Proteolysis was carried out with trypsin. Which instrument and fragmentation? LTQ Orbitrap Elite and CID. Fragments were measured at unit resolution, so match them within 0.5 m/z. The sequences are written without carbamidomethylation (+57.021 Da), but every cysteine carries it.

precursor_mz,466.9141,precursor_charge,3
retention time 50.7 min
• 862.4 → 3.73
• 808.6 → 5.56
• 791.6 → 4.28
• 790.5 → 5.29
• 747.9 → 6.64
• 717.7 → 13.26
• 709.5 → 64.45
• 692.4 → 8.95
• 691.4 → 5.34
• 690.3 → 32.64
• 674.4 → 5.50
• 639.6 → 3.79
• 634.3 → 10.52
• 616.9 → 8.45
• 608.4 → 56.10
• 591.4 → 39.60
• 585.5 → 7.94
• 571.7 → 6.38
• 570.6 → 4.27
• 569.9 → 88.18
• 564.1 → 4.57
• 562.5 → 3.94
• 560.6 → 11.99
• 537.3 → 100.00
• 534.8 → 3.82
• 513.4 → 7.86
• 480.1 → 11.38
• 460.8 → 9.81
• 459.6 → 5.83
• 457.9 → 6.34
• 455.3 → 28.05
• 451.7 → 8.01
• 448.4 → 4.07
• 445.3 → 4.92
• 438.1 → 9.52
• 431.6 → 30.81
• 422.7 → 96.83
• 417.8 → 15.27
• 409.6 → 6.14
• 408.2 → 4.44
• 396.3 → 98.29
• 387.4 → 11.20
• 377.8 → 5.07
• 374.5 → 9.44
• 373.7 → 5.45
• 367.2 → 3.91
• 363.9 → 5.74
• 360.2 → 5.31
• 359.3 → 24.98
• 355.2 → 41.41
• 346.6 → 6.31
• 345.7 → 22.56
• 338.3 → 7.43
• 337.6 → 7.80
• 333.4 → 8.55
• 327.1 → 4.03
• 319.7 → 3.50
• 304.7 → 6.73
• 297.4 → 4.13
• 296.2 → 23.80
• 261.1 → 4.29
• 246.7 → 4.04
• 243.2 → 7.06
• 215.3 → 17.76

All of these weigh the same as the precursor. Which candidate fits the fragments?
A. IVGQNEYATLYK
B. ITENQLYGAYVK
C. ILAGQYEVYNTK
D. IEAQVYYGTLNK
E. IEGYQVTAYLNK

Which one? E, IEGYQVTAYLNK.

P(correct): 0.99
Explained peaks: 261.1 = y2; 374.5 = y3; 537.3 = y4; 608.4 = y5; 709.5 = y6; 355.2 = y6 2+; 808.6 = y7; 591.4 = b5; 690.3 = b6; 345.7 = b6 2+; 396.3 = b7 2+; 862.4 = b8; 431.6 = b8 2+; 569.9 = b10 2+; 692.4 = y6-NH3; 634.3 = y11-H2O 2+; 445.3 = b4-H2O; 387.4 = b7-H2O 2+; 422.7 = b8-H2O 2+; 215.3 = a2; 691.4 = b6 isotope